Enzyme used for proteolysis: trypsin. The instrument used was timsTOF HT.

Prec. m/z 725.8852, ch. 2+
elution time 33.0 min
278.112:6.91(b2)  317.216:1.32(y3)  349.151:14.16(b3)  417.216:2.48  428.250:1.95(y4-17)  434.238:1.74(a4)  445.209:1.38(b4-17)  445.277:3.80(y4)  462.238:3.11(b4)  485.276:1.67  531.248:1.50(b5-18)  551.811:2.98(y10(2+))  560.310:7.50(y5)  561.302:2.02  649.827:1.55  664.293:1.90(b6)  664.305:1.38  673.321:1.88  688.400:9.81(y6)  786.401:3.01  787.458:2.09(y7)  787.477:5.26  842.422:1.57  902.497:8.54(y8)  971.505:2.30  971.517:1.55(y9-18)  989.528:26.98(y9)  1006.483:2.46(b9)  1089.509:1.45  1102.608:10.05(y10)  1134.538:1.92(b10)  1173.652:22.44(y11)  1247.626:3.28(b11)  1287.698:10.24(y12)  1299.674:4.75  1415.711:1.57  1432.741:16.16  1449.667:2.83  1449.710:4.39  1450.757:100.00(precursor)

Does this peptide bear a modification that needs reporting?
No.

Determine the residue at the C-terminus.
Lysine, i.e. K.

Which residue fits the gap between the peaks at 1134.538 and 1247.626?
Observed difference: 113.088. Matching residue: leucine or isoleucine (L/I). Residue mass: 113.084.

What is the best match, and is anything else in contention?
{"YNALSDVKDQLGK": 0.99}

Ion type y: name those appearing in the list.
y3, y4, y5, y6, y7, y8, y9, y10, y11 and y12.